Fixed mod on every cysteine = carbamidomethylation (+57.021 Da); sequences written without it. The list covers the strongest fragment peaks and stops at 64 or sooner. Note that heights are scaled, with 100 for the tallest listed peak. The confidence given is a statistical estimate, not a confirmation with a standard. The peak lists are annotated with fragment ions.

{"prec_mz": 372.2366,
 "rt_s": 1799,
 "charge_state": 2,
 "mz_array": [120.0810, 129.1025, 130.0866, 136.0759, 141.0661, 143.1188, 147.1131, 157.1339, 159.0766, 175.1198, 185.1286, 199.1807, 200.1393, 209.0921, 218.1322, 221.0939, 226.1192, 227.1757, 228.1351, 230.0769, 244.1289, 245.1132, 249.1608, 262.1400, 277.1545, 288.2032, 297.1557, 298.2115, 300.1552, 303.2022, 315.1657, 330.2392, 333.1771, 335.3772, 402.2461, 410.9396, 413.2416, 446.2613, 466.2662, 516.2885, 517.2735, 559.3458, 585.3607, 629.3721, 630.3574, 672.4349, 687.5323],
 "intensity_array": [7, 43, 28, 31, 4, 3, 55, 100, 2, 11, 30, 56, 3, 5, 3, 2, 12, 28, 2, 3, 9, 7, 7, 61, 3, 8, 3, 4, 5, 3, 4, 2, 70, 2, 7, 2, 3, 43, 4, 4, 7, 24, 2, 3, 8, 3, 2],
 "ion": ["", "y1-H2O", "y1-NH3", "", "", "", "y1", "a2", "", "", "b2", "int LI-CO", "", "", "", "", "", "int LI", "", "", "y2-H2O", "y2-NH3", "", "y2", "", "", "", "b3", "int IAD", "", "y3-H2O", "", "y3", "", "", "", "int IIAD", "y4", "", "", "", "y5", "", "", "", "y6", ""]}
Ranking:
1. ALIIADK | 98%
Modified residues: none
Elemental formula: C34H62N8O10
Precursor error: -0.3 ppm
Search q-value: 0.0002
Observed mass: 742.459 Da
Stretches of unproven order: none

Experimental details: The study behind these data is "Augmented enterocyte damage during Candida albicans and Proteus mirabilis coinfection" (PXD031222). The study's record names Candida albicans and Proteus mirabilis HI4320. Recorded for this sample: strain: HI4320; medium: KBM cell culture medium; treatment: none (unconditioned medium); time: 5 h. Proteins were proteolysed with trypsin. The instrument used was Q Exactive HF.